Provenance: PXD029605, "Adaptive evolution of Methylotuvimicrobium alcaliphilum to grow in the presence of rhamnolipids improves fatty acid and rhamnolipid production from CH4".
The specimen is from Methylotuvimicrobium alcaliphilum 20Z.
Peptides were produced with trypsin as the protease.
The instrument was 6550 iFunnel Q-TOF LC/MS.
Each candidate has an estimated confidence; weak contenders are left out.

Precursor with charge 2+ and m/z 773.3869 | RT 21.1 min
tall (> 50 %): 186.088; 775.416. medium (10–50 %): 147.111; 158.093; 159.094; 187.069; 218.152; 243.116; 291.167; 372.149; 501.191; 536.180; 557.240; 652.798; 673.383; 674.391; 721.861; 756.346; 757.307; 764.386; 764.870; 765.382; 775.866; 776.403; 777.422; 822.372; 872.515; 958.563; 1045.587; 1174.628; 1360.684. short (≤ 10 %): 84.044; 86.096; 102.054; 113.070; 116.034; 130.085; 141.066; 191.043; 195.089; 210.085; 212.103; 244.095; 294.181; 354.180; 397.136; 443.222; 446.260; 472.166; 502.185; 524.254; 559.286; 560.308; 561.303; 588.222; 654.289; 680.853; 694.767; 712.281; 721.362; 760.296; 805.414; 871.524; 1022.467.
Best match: NAGEESSVVLNEVAK - very high
Modified residues: none; Precursor error: -5.8 ppm; Matched intensity: 46%; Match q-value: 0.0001; Taxon: Methylotuvimicrobium alcaliphilum; Order not fixed by the main ion series: N1-A2, G3-E4, E12-V13
Fragment assignments: 147.111 y1, 218.152 y2, 446.260 y4, 560.308 y5, 673.383 y6, 871.524 y8, 958.563 y9, 1045.587 y10, 1174.628 y11, 1360.684 y13, 680.853 y13 2+, 186.088 b2, 372.149 b4, 501.191 b5, 588.222 b6, 130.085 y1-NH3, 757.307 b8-NH3, 158.093 a2, 764.386 precursor-H2O 2+, 764.870 precursor-NH3 2+, 187.069 GE internal, 84.044 imm E-H2O, 86.096 imm L/I, 102.054 imm E